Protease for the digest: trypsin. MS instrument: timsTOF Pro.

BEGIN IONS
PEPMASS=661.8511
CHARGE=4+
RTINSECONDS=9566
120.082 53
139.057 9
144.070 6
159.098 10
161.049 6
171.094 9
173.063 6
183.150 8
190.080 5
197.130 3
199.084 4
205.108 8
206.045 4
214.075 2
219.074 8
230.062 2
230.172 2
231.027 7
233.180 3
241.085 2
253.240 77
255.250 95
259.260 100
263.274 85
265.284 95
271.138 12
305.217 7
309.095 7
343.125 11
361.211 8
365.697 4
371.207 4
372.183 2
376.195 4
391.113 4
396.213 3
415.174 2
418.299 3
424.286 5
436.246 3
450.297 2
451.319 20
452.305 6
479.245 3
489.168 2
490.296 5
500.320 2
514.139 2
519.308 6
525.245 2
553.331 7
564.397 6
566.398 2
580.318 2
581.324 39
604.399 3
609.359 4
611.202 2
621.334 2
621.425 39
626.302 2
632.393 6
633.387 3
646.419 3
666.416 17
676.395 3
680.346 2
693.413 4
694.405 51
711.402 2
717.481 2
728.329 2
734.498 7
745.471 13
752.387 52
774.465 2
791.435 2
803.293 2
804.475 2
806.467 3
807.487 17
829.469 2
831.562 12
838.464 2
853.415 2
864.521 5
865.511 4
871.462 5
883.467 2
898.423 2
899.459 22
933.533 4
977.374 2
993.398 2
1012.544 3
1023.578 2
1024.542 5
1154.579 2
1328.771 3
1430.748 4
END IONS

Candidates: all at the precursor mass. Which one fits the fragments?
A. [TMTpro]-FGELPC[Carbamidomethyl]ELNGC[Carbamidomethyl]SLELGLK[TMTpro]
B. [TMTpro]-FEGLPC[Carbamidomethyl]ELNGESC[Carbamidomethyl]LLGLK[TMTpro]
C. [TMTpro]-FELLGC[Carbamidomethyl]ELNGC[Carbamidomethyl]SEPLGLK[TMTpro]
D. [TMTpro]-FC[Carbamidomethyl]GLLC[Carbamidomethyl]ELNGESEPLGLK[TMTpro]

[TMTpro]-FELLGC[Carbamidomethyl]ELNGC[Carbamidomethyl]SEPLGLK[TMTpro], choice C. Matched b and y fragment ions: 4 for A, 5 for B, 10 for C and 5 for D.

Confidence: 99%
Assigned peaks: 120.082 -> immonium F, 694.405 -> b3, 581.324 -> b2, 621.425 -> y3, 451.319 -> y1, 807.487 -> b4, 666.416 -> a3, 831.562 -> y5, 734.498 -> y4, 553.331 -> a2, 564.397 -> y2, 864.521 -> b5, 1024.542 -> b6, 424.286 -> a1, 676.395 -> b3-H2O, 604.399 -> y3-NH3, 717.481 -> y4-NH3